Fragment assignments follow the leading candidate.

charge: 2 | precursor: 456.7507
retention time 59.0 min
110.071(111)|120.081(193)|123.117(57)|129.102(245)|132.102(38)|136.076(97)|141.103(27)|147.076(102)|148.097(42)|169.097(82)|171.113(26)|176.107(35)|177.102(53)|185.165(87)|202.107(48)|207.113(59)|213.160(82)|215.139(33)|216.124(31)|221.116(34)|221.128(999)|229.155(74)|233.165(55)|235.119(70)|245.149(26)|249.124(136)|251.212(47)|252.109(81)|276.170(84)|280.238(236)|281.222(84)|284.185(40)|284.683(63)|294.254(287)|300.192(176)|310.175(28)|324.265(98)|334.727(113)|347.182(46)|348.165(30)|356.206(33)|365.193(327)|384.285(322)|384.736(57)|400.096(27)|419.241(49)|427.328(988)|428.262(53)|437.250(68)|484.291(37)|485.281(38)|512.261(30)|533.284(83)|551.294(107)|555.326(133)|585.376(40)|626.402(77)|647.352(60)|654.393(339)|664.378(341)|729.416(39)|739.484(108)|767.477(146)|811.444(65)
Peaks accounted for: y1 (132.102), y3 (300.192), y4 (437.250), y5 (551.294), y6 (664.378), y7 (811.444), b2 (249.124), y4-H2O (419.241), y6-NH3 (647.352), a2 (221.128), LNH internal (365.193), FLNH internal (512.261), Imm-H (110.071), Imm-F (120.081)
Peptide call: TFLNHPAL
Reliability: 99%
Modifications: none
Chemical formula: C43H65N11O11
Mass error: +0.4 ppm
Explained intensity: 35%
Precursor neutral mass: 911.487 Da

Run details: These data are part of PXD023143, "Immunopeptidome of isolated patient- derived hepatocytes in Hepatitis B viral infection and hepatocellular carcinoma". Taxonomy: Homo sapiens. Sample details: extract: HLA-I bound peptides (immunoprecipitation). The peptides were not produced by a protease digestion step. Setup: Orbitrap Fusion Lumos, HCD.